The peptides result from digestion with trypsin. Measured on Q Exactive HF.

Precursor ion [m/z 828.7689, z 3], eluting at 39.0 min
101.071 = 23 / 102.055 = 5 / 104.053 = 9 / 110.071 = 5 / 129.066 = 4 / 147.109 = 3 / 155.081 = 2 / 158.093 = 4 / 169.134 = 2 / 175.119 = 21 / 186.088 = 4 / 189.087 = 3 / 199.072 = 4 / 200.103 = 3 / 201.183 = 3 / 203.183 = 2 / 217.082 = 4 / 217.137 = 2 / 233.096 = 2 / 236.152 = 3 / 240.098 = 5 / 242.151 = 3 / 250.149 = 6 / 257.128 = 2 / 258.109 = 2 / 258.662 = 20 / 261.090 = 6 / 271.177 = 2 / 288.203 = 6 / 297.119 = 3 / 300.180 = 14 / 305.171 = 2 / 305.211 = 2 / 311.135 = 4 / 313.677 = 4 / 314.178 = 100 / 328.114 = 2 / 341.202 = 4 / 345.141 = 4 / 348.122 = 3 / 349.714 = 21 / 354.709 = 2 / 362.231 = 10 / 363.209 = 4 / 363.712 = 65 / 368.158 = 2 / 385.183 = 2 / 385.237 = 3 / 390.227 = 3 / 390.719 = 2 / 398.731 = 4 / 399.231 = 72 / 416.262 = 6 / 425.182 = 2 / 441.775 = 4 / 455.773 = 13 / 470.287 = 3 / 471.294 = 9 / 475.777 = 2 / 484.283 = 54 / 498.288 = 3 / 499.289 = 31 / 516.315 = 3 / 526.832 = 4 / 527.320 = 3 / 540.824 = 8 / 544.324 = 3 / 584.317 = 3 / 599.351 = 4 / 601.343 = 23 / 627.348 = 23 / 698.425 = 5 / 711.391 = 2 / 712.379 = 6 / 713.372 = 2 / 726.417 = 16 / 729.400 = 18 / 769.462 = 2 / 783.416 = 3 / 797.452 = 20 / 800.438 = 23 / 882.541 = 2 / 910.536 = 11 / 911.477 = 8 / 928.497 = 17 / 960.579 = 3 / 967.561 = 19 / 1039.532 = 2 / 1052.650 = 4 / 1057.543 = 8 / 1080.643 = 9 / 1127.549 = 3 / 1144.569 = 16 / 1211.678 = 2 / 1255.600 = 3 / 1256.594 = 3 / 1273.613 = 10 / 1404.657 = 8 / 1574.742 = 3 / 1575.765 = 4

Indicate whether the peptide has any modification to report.
Yes, namely an iTRAQ 8-plex tag on the N-terminus.

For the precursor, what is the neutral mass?
2483.285 Da, obtained as 3 × (m/z − 1.00728).

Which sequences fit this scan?
(itraq8)-GHQVALGLMESEQAQGQQLR
ID confidence: 0.99

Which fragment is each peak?
Q immonium 101.071 | E immonium 102.055 | M immonium 104.053 | H immonium 110.071 | y1-NH3 158.093 | y1 175.119 | internal-QG 186.088 | internal-ES-CO 189.087 | internal-ES-H2O 199.072 | internal-QA 200.103 | internal-ES 217.082 | internal-ME-CO 233.096 | internal-EQ-H2O 240.098 | internal-QL 242.151 | b2(2+) 250.149 | internal-EQ 258.109 | internal-ME 261.090 | y2-NH3 271.177 | y2 288.203 | b3-H2O(2+) 305.171 | whole tag 305.211 | b3(2+) 314.178 | internal-SEQ 345.141 | internal-MES 348.122 | b4-H2O(2+) 354.709 | b1 362.231 | b4(2+) 363.712 | internal-QAQG 385.183 | b5-H2O(2+) 390.227 | b5-NH3(2+) 390.719 | b5(2+) 399.231 | y3 416.262 | b6(2+) 455.773 | a2 471.294 | b7-NH3(2+) 475.777 | b7(2+) 484.283 | b2 499.289 | b8(2+) 540.824 | y4 544.324 | y5-NH3 584.317 | a3 599.351 | y5 601.343 | b3 627.348 | a4 698.425 | y6-NH3 712.379 | b4 726.417 | y6 729.400 | a5 769.462 | y7-NH3 783.416 | b5 797.452 | y7 800.438 | a6 882.541 | b6 910.536 | y8-NH3 911.477 | y8 928.497 | b7 967.561 | y9-H2O 1039.532 | a8 1052.650 | y9 1057.543 | b8 1080.643 | y10-NH3 1127.549 | y10 1144.569 | b9 1211.678 | y11-H2O 1255.600 | y11-NH3 1256.594 | y11 1273.613 | y12 1404.657 | y14 1574.742

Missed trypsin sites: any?
Zero.